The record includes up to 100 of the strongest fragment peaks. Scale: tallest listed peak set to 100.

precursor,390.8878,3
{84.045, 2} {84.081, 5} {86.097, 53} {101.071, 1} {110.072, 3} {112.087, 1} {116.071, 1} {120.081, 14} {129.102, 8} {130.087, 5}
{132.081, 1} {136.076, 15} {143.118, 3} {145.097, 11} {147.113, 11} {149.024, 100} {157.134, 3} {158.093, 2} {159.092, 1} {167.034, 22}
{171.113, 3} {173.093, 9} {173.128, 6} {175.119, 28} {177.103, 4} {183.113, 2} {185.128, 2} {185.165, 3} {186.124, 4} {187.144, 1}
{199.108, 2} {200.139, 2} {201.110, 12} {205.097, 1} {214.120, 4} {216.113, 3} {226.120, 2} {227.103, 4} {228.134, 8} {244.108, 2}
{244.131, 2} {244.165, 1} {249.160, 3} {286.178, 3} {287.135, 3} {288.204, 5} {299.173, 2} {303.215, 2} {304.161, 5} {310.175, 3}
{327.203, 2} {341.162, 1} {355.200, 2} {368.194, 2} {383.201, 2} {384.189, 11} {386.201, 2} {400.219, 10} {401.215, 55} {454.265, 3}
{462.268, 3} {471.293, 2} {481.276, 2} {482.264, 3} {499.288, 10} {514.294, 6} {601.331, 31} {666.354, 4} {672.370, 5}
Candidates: {"TALNVASIPER": "99%"}
Chemical formula: C50H87N15O17; Error: +1.0 ppm; Backbone bonds with an ion: 9 of 10; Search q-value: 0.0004; From protein: Glutamate dehydrogenase (SMACR_07546, A0A8S9A0U9); Taxon: Sordaria macrospora; Neutral mass: 1169.642 Da; Order not shown by the fragments: T1-A2
Interpreted peaks: 84.045 = Imm-E-H2O, 86.097 = Imm-L/I, 112.087 = Imm-R-NH3, 143.118 = int(VA-CO), 145.097 = a(2), 157.134 = int(AL-CO), 158.093 = y(1)-NH3, 171.113 = int(VA), 173.093 = b(2), 175.119 = y(1), 185.128 = int(AL), 186.124 = int(NV-CO), 199.108 = int(PE-CO), 200.139 = int(LN-CO), 201.110 = y(3)²⁺, 214.120 = int(NV), 227.103 = int(PE), 228.134 = int(LN), 286.178 = b(3), 287.135 = y(2)-NH3, 299.173 = int(ALN), 304.161 = y(2), 327.203 = int(LNV), 383.201 = y(3)-H2O, 384.189 = y(3)-NH3, 400.219 = b(4), 401.215 = y(3), 471.293 = a(5), 481.276 = b(5)-H2O, 482.264 = b(5)-NH3, 499.288 = b(5), 514.294 = y(4), 601.331 = y(5), 672.370 = y(6)

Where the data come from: The origin of the sample is Sordaria macrospora. The proteins were cleaved with trypsin. Spectrometer: Q Exactive HF. Charge deconvolution was applied to those fragments whose charge was readable.